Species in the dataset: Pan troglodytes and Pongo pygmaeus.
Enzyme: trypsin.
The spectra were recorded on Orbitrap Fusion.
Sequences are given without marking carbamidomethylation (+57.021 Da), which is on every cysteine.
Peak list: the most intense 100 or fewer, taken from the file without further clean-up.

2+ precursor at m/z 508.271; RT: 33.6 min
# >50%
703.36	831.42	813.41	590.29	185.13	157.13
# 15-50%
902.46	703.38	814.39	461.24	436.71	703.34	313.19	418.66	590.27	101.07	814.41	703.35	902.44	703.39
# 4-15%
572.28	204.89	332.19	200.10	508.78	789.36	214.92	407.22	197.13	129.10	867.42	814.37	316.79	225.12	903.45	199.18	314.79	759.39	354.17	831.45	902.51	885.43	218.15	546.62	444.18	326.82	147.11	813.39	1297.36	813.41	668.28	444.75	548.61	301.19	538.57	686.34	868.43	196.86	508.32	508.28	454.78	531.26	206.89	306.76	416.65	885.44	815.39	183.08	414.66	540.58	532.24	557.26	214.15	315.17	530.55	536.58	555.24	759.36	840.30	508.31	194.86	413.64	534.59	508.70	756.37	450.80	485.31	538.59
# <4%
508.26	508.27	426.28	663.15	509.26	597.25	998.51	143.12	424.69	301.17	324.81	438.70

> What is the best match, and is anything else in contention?
1. LAQLEENAK | 0.99

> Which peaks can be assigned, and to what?
101.07 -> immonium Q, 129.10 -> y(1)-H2O, 147.11 -> y(1), 157.13 -> a(2), 185.13 -> b(2), 200.10 -> int. AQ, 218.15 -> y(2), 313.19 -> b(3), 315.17 -> y(3)-NH3, 332.19 -> y(3), 461.24 -> y(4), 508.27 -> prec++, 572.28 -> y(5)-H2O, 590.27 -> y(5), 686.34 -> y(6)-NH3, 703.36 -> y(6), 813.41 -> y(7)-H2O, 814.39 -> y(7)-NH3, 815.39 -> y(7)-NH3 13C, 831.42 -> y(7), 885.43 -> y(8)-NH3, 902.46 -> y(8)

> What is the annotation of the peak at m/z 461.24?
mz=461.24; ion=y(4); description=the last 4 residues (ENAK), charge 1+

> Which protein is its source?
Calcium-binding tyrosine phosphorylation-regulated protein (CABYR, A0A6D2Y3N8, Pan troglodytes), residues 365 to 373; number of other genes with the same peptide: 1.

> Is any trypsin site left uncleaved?
Missed sites: 0.

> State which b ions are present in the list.
b2 and b3.